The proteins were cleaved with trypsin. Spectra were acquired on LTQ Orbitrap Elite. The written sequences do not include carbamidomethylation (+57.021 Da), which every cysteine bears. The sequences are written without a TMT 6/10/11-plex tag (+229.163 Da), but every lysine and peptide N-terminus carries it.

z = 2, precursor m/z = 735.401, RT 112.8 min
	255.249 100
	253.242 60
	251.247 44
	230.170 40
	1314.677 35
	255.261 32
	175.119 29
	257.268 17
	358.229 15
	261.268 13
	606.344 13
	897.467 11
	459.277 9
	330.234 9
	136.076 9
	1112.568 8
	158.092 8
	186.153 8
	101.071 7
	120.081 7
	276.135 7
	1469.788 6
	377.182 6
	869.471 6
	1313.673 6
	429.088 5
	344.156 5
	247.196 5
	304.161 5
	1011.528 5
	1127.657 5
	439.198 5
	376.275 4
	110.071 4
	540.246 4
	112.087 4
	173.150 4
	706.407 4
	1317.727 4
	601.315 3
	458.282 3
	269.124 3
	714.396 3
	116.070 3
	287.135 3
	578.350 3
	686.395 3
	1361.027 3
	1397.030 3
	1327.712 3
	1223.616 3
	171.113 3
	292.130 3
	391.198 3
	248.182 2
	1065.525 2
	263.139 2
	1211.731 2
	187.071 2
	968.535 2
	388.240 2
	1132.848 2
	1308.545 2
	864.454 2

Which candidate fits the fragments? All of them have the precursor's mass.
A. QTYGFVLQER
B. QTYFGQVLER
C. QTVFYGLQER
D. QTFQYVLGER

D - QTFQYVLGER. Match counts for b and y ions: 6 for A, 6 for B, 6 for C and 9 for D.

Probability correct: 99%
Annotation:
  230.170 intact tag
  175.119 y1
  358.229 b1
  606.344 b3
  897.467 b5
  459.277 b2
  330.234 a1
  136.076 Imm-Y
  1112.568 y9
  158.092 y1-NH3
  101.071 Imm-Q
  120.081 Imm-F
  1469.788 precursor
  377.182 int TFQ
  869.471 a5
  344.156 y3-NH3
  304.161 y2
  1011.528 y8
  439.198 int FQY
  540.246 int TFQY
  112.087 Imm-R-NH3
  287.135 y2-NH3
  578.350 a3
  391.198 int QYV
  864.454 y7